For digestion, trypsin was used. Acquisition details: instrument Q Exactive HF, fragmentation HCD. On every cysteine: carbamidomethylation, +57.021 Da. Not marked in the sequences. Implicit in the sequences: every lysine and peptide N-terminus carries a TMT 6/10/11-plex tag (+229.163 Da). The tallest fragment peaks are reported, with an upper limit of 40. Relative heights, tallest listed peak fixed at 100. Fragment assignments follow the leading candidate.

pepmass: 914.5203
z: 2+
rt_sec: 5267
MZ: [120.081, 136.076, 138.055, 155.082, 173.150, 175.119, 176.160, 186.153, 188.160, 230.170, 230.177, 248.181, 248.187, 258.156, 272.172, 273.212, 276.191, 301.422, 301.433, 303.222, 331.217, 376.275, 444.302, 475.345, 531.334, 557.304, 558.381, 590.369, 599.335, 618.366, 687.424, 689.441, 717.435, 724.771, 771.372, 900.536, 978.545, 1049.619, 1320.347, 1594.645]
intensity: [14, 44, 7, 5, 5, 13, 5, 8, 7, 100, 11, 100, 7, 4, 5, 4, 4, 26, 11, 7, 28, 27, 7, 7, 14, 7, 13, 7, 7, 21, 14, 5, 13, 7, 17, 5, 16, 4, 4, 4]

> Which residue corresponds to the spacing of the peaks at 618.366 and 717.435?
Observed difference: 99.069. Matching residue: valine (V). Residue mass: 99.068.

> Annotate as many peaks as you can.
- immonium F, 120.08
- cleaved tag, 230.17
- a(1), 303.22
- b(1), 331.22
- y(1), 376.28
- b(2), 444.30
- y(2), 475.35
- b(3), 531.33
- y(3)-CH4SO, 558.38
- a(4), 590.37
- b(4), 618.37
- y(4)-CH4SO, 687.42
- a(5), 689.44
- b(5), 717.44
- y(6)-CH4SO, 900.54
- b(7), 978.55

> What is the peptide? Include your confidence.
TLSSVFNVEM[Oxidation]VK, secure, 99%

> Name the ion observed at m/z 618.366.
m/z 618.366 is identified as b(4), representing the first 4 residues (TLSS), charge 1+.